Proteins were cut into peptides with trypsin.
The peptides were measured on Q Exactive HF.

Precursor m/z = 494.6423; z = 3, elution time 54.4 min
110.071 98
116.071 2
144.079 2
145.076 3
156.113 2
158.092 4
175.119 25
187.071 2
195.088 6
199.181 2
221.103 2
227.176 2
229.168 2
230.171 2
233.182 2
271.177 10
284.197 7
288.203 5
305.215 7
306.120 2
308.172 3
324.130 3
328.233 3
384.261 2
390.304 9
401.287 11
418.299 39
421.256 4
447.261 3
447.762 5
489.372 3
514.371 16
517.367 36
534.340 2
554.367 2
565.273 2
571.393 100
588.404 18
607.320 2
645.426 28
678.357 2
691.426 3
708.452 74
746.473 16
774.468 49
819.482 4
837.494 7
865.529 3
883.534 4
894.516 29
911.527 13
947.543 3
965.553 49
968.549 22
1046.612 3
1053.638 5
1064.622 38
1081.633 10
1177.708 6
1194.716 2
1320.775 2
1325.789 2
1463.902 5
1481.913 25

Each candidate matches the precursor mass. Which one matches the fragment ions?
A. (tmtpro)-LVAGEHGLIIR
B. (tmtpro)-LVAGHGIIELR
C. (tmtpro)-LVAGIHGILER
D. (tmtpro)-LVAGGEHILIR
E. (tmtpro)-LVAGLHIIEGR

Which one? A, (tmtpro)-LVAGEHGLIIR. Looking at matched b and y ions, we get 20 for A, 12 for B, 10 for C, 16 for D and 10 for E.

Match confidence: high, 99%
Peak assignments:
* 110.071 = imm H
* 158.092 = y1-NH3
* 175.119 = y1
* 187.071 = GE internal
* 195.088 = HG internal
* 199.181 = LI-CO internal
* 227.176 = LI internal
* 271.177 = y2-NH3
* 284.197 = GLI internal
* 288.203 = y2
* 305.215 = cleaved tag
* 306.120 = GEH-H2O internal
* 308.172 = HGL internal
* 324.130 = GEH internal
* 384.261 = y3-NH3
* 390.304 = a1
* 401.287 = y3
* 418.299 = b1
* 421.256 = HGLI internal
* 447.261 = b6-H2O++
* 447.762 = y8++
* 489.372 = a2
* 514.371 = y4
* 517.367 = b2
* 554.367 = y5-NH3
* 571.393 = y5
* 588.404 = b3
* 645.426 = b4
* 691.426 = y6-NH3
* 708.452 = y6
* 746.473 = a5
* 774.468 = b5
* 819.482 = y7-H2O
* 837.494 = y7
* 883.534 = a6
* 894.516 = y8
* 911.527 = b6
* 947.543 = y9-H2O
* 965.553 = y9
* 968.549 = b7
* 1046.612 = y10-H2O
* 1053.638 = a8
* 1064.622 = y10
* 1081.633 = b8
* 1194.716 = b9
* 1481.913 = p